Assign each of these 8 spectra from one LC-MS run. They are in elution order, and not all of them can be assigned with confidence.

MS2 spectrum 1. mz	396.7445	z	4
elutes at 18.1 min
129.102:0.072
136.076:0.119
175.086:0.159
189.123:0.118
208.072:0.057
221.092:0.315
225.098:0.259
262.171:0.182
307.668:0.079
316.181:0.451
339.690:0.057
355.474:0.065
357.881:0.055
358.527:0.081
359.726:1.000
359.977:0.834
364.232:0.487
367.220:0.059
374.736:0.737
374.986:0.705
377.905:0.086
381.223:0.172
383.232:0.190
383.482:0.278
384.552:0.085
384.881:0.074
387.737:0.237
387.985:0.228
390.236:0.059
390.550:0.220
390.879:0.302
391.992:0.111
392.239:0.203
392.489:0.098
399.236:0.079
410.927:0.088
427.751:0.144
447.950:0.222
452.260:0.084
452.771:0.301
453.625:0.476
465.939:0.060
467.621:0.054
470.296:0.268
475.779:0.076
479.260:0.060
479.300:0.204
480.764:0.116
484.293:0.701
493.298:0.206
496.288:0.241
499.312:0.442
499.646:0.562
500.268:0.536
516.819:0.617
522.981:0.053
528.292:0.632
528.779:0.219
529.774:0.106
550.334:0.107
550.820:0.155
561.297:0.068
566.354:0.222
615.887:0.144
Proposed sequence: SHKVVKERIIRAF at M+1 - 99%
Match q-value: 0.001
Protein match: Uncharacterized protein (CHLRE_16g661050v5, A8J8P4)
Measured neutral mass: 1582.949 Da (M+1 peak)
Order not fixed by the main ion series: E7-F13
Explained peaks: 225.098: b2; 374.736: y12^4+; 374.986: y12^4+ 13C; 377.905: y9^3+; 391.992: precursor-H2O^4+; 392.239: precursor-NH3^4+; 392.489: precursor-NH3^4+ 13C; 410.927: y10^3+; 452.260: b4; 452.771: y7^2+; 453.625: y11^3+; 499.312: y12^3+; 499.646: y12^3+ 13C; 516.819: y8^2+; 566.354: y9^2+; 615.887: y10^2+

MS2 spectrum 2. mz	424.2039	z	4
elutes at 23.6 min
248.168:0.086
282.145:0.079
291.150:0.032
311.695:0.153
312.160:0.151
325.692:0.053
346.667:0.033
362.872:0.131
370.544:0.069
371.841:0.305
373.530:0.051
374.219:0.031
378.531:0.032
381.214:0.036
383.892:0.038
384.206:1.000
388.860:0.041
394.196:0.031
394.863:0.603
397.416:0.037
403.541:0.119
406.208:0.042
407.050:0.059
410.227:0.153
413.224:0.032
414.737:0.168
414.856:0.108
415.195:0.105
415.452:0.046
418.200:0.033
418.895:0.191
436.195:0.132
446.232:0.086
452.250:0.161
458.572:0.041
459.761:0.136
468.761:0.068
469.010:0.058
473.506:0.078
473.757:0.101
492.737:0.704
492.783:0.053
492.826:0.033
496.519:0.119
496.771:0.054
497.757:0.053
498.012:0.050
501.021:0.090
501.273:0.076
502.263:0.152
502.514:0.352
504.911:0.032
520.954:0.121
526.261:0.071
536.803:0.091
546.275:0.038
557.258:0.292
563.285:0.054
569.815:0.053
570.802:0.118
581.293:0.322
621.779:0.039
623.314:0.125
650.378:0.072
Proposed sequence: C(cam)RRPDADLEEAKAY - 90%
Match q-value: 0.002
Protein match: Uncharacterized protein (CHLRE_12g546600v5, A8IYA1)
Measured neutral mass: 1692.786 Da
Order not fixed by the main ion series: C1-D7, K12-A13
Explained peaks: 282.145: y5-H2O^2+; 291.150: y5^2+; 346.667: y6-H2O^2+; 371.841: b9^3+; 381.214: y3; 414.856: b10^3+; 436.195: b7^2+; 452.250: y4; 492.737: b8^2+; 504.911: b13^3+; 557.258: b9^2+; 563.285: y5-H2O; 581.293: y5; 621.779: b10^2+

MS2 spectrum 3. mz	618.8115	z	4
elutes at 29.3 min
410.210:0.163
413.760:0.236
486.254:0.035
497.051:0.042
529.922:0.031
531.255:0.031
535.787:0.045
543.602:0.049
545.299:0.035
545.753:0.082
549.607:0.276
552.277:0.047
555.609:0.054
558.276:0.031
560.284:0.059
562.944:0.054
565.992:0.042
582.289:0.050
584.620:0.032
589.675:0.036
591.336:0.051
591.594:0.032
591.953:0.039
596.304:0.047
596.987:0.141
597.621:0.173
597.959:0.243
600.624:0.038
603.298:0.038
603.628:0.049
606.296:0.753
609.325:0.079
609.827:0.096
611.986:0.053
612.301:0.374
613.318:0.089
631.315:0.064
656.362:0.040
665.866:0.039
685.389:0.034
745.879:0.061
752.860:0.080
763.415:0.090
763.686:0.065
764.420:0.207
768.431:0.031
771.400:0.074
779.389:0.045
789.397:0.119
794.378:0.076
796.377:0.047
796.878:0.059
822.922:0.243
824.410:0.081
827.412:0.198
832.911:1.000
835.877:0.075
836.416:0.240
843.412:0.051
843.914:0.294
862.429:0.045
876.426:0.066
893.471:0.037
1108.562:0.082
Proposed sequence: GPLERGGTLSGDAAAGKDAGDKARAM - 60%
Measured neutral mass: 2471.217 Da
Explained peaks: 410.210: y8^2+; 531.255: y17^3+; 560.284: y11^2+; 606.296: b13^2+; 631.315: y13^2+; 752.860: y16^2+; 796.377: y17^2+; 796.878: y17^2+ 13C; 827.412: b18^2+; 843.914: y18-H2O^2+

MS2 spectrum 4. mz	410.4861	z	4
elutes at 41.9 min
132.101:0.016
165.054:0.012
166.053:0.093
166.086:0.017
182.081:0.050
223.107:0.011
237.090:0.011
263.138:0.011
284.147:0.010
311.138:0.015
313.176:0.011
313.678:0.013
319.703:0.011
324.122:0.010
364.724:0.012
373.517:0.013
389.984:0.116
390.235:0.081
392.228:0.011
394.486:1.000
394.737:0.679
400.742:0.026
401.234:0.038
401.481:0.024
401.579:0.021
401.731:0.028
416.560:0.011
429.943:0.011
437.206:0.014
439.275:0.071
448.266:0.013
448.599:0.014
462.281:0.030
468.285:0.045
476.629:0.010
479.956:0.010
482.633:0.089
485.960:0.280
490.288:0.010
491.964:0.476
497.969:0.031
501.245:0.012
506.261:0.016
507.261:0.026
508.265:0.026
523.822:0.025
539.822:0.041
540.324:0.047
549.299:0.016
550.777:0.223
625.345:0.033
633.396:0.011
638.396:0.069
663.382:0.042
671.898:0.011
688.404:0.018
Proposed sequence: SYKKVAAAVKGVLSAM(ox) - 50%
Measured neutral mass: 1637.915 Da
Explained peaks: 166.053: y1; 223.107: a2; 237.090: y2; 324.122: y3; 394.486: precursor-CH4SO^4+; 394.737: precursor-CH4SO^4+ 13C; 401.234: b8-H2O^2+; 401.579: b12^3+; 437.206: y4; 439.275: b13^3+; 468.285: b14^3+; 491.964: b15^3+; 523.822: b10^2+

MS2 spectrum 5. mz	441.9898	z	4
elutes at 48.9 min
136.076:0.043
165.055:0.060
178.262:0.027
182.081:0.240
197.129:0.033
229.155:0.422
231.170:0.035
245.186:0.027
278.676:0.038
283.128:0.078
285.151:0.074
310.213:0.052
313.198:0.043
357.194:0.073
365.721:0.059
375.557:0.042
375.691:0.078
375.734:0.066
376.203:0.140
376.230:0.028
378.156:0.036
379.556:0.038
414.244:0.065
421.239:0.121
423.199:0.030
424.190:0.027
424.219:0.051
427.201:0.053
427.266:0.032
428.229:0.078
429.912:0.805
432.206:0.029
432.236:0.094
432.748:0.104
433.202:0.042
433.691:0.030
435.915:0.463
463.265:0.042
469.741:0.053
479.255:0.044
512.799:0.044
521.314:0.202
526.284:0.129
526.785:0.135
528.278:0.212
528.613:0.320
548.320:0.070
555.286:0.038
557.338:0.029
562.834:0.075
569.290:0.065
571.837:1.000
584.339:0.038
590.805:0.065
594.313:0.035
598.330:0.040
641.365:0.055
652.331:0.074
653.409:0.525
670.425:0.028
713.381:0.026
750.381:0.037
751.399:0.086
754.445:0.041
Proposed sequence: KVENIEIMGDNKVKF at M+1 - 60%
Measured neutral mass: 1763.930 Da (M+1 peak)
Explained peaks: 197.129: y3^2+; 357.194: b6^2+; 469.741: y8^2+; 479.255: b8^2+; 526.284: y9^2+; 526.785: y9^2+ 13C; 584.339: b5; 590.805: y10^2+; 713.381: b6

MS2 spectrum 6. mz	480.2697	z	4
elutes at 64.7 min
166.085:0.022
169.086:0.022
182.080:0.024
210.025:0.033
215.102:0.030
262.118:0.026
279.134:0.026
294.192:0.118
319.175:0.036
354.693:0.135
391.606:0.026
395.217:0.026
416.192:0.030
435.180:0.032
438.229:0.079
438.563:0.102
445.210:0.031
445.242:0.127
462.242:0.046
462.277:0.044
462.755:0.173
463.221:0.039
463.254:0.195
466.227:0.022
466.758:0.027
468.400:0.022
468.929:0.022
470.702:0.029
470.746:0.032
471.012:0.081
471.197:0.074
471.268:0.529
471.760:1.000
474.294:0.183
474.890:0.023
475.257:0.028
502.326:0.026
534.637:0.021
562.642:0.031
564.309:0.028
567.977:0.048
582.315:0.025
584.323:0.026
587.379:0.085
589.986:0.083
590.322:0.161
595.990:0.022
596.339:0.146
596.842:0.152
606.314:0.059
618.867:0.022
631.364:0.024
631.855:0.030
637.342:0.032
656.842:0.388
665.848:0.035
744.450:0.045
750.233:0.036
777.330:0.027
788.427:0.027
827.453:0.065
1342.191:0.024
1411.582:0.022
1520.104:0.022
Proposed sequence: EGLRQAAPHLAGELDKVL at M+1 - 90%
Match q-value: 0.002
Measured neutral mass: 1917.050 Da (M+1 peak)
Order not fixed by the main ion series: E1-Q5, P8-E13, D15-V17
Explained peaks: 294.192: y5^2+; 319.175: b6-H2O^2+; 354.693: b7-H2O^2+; 474.294: y4; 564.309: b11-NH3^2+; 584.323: b5; 587.379: y5; 595.990: b17^3+; 596.339: y11^2+; 596.842: y11^2+ 13C; 631.855: y12^2+; 637.342: b6-H2O; 656.842: b13-H2O^2+; 665.848: b13^2+; 827.453: y8-NH3

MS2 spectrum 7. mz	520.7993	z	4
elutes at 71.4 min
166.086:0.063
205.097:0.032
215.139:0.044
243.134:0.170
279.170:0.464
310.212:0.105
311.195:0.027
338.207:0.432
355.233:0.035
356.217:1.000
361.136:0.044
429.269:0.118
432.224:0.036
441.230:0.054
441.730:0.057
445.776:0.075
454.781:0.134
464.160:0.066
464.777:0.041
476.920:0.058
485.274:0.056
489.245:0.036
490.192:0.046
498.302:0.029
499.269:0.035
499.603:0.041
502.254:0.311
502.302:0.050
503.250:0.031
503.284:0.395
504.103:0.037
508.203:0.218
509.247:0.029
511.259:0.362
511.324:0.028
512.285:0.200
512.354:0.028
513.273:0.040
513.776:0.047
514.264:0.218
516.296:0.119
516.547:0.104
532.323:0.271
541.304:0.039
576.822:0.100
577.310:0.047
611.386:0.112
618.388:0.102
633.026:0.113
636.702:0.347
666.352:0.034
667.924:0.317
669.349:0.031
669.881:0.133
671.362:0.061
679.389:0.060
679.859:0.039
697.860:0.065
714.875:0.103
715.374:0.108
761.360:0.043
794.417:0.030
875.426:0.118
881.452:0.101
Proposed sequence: no confident match
Measured neutral mass: 2079.168 Da

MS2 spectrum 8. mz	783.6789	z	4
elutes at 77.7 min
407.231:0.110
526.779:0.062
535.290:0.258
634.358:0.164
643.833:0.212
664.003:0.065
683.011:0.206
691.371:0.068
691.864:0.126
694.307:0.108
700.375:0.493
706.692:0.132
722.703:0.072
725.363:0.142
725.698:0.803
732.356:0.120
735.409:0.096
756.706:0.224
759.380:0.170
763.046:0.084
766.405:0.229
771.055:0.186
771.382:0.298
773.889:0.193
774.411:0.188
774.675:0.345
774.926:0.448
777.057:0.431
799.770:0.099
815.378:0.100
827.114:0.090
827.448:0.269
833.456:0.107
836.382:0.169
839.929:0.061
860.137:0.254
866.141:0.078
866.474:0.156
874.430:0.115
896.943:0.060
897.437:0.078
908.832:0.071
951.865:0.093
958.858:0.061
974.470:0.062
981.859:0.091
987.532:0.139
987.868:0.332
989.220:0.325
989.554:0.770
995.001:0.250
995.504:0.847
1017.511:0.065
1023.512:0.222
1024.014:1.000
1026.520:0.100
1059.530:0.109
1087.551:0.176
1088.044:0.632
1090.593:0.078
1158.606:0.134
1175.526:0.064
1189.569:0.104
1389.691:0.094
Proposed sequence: KEQRERRSESLAKKRAMRVASQASKEA at M+1 - 60%
Measured neutral mass: 3130.686 Da (M+1 peak)
Explained peaks: 643.833: b10^2+; 691.371: b11-H2O^2+; 691.864: b11-NH3^2+; 700.375: b11^2+; 827.448: b6; 833.456: b21^3+; 866.474: y16^2+

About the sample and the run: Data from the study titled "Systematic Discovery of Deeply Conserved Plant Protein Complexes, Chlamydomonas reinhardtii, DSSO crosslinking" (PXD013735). Biological source: Chlamydomonas reinhardtii. Native lysate fractionated on BioSep SEC-s-4000; fractions crosslinked with 0.5 mM DSSO for 1 h, ultrafiltered, reduced/alkylated, digested with trypsin or chymotrypsin, C18 desalted; Orbitrap Fusion Lumos, 135 min data-dependent MS2 (CID) and MS3 (HCD) crosslink method. Proteins were subjected to digestion with chymotrypsin. For these measurements the instrument was Orbitrap Fusion Lumos and fragmentation was done by CID.